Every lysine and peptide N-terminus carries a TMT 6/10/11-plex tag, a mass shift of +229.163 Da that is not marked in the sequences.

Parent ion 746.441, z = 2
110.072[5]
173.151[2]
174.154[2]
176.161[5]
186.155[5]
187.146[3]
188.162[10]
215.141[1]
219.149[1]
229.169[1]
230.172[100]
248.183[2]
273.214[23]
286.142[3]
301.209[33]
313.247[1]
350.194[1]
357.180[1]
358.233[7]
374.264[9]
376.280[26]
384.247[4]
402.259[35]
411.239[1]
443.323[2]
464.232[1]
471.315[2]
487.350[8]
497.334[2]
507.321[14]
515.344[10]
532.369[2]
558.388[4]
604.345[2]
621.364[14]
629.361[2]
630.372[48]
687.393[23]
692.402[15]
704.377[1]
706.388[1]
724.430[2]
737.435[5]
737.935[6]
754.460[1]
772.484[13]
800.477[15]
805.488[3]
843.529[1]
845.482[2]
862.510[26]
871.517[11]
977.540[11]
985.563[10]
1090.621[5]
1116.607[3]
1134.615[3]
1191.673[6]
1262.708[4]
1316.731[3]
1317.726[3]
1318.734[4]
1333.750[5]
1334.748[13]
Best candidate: ATIDGLANMK, 0.99
Elemental formula: C59[13C]8H116N14[15N]2O19S
Matched intensity: 83%
Residues the ladder does not order: none
Peak assignments: 230.172 is whole tag; 630.372 is b(4); 402.259 is b(2); 301.209 is b(1); 862.510 is y(6); 376.280 is y(1); 273.214 is a(1); 687.393 is b(5); 800.477 is b(6); 692.402 is y(4); 507.321 is y(2); 621.364 is y(3); 772.484 is a(6); 871.517 is b(7); 977.540 is y(7); 985.563 is b(8); 515.344 is b(3); 374.264 is a(2); 487.350 is a(3); 737.935 is precursor-NH3 2+; 1191.673 is y(9); 1090.621 is y(8); 737.435 is precursor-H2O 2+; 384.247 is b(2)-H2O; 1116.607 is b(9); 187.146 is internal TI-CO; 805.488 is y(5); 286.142 is internal IDG; 497.334 is b(3)-H2O; 845.482 is y(6)-NH3; 604.345 is y(3)-NH3; 357.180 is internal DGLA; 215.141 is internal TI

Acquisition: Proteins were proteolysed with trypsin. Fragmentation by HCD.